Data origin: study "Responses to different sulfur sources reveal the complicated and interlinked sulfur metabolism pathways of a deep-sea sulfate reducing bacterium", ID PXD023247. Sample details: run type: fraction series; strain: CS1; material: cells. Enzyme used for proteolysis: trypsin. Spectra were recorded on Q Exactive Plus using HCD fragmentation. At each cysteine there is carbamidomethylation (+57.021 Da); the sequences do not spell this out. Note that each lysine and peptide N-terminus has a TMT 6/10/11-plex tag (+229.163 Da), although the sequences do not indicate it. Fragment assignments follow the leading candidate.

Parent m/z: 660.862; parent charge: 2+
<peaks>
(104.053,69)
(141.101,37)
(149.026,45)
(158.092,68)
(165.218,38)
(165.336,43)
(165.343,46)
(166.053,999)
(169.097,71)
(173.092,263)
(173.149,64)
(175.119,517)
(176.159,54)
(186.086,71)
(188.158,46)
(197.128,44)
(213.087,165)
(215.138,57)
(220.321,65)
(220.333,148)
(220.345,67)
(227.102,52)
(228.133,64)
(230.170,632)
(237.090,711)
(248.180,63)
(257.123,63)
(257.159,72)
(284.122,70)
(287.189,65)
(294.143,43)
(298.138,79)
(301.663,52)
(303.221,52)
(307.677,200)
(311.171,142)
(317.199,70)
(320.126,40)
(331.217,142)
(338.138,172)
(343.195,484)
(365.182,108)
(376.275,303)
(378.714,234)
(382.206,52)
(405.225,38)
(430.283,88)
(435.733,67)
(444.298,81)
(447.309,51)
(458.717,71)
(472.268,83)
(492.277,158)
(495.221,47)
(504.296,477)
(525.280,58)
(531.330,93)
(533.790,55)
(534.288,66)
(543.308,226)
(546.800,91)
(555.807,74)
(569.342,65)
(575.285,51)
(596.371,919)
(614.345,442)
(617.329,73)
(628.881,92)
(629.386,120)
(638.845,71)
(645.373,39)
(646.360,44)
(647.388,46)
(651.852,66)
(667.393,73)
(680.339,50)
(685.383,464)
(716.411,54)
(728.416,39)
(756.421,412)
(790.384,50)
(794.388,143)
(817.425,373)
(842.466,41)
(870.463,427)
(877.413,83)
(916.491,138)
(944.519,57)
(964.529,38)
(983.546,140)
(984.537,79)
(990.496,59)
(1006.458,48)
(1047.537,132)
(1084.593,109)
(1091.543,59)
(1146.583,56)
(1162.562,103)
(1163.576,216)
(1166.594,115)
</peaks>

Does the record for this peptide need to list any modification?
None to report.

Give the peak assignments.
175.119,y1
405.225,y3
504.296,y4
790.384,y8
877.413,y9
990.496,y10
331.217,b1
444.298,b2
531.330,b3
645.373,b5
817.425,b7
916.491,b8
1047.537,b9
1146.583,b10
158.092,y1-NH3
257.159,y2-NH3
303.221,a1
651.852,prec-H2O^2
104.053,Imm-M
230.170,tag ion

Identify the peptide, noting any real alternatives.
TLSGGGDVMVR
Estimated probability: 99%

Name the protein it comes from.
AsmA domain-containing protein (DQK91_00745, A0A6P1ZL13), residues 926 to 936 (other genes whose proteins hold it: 1).

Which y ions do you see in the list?
y1, y3, y4, y8, y9 and y10.